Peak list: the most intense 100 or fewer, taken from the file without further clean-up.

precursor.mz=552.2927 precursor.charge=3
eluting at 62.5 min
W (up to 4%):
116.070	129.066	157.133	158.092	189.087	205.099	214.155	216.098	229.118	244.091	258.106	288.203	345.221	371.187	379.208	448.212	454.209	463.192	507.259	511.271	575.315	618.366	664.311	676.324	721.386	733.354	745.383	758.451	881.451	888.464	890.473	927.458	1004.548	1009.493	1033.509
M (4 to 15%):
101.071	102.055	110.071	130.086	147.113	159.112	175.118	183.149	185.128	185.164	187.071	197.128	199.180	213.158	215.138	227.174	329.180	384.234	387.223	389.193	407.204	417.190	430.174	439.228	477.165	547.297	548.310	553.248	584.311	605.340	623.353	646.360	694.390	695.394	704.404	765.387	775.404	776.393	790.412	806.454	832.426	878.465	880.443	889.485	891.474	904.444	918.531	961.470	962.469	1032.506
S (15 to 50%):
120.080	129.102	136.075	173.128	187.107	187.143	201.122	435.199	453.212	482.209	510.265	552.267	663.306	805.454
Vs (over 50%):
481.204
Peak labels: y_1 +R = 175.118, y_3 +TY = 439.228, y_4 +A = 510.265, y_5 +L = 623.353, y_6 +A = 694.390, y_8 +GE = 880.443, y_9 +E = 1009.493, b_3 +RVQ = 384.234, b_4 +Y = 547.297, b_5 +V = 646.360, b_6 +E = 775.404, b_7 +G = 832.426, b_8 +E = 961.470, b_9 +A = 1032.506, y_1-NH3 = 158.092, y_5-H2O = 605.340, b_2-NH3^2+ = 120.080, a_5 = 618.366, int(GEA) = 258.106, Imm-Q = 101.071, Imm-E = 102.055, Imm-Y = 136.075, y_4 iso1 = 511.271, y_6 iso1 = 695.394, y_8 iso1 = 881.451, b_8 iso1 = 962.469, b_9 iso1 = 1033.509
Peptide call: RVQYVEGEALATYR
Estimated probability: 99%
PTMs: none | Formula: C73H115N21O23 | Calculated monoisotopic mass: 1653.8475 Da | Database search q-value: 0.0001 | Observed mass: 1653.856 Da | Order not shown by the fragments: R1-Q3, T12-Y13

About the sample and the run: Sample: Vibrio cholerae O1 biovar El Tor str. N16961. Conditions of this sample: material: cell lysate immunoprecipitate; genotype: wild type with SPA-tagged vcdP over-expression plasmid; treatment: anti-FLAG pull-down; medium: LB; time: mid-log phase. For digestion, trypsin was used. Instrument used: Q Exactive Plus. Fragmentation used: HCD.